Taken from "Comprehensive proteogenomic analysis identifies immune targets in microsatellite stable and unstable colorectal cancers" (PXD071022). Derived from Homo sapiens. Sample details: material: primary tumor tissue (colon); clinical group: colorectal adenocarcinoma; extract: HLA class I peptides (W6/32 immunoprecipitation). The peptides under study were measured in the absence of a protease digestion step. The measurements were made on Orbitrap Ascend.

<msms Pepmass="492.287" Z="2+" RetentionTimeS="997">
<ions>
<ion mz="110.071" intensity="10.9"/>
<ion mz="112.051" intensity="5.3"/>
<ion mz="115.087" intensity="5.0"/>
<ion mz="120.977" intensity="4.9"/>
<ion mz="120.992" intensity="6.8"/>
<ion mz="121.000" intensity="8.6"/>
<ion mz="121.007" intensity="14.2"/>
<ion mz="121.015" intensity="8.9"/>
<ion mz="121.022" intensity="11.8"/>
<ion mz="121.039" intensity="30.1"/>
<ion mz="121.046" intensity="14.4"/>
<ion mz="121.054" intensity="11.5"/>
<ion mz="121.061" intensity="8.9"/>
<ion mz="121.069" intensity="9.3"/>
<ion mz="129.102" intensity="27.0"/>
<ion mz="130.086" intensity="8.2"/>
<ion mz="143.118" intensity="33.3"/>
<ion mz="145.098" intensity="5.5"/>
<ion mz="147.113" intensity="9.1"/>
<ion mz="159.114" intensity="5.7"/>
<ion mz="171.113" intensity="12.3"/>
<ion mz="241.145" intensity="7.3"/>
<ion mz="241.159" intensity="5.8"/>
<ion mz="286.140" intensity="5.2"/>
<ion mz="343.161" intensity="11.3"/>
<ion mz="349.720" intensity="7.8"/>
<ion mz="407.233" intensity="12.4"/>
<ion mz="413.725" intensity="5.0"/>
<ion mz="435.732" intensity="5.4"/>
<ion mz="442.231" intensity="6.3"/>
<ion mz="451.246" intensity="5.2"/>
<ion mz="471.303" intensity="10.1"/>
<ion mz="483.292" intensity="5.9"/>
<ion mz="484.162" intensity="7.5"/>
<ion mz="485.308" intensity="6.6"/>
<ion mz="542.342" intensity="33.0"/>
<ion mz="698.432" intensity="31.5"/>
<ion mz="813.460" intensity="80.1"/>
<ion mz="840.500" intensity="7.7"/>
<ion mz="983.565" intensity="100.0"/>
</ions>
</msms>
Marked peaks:
147.113: y1 +K
471.303: y4 +PRA
542.342: y5 +A
698.432: y7 +GV
349.720: y7++
813.460: y8 +D
407.233: y8++
171.113: b2 +AV
286.140: b3 +D
343.161: b4 +G
442.231: b5 +V
129.102: y1-H2O
130.086: y1-NH3
143.118: a2
983.565: prec
Shortlist:
- AVDGVAPRAK: 0.99
Mods: none; Molecular formula: C42H74N14O13; Theoretical neutral mass: 982.5560 Da; Intensity explained: 64%; Backbone bonds with an ion: 6 of 9; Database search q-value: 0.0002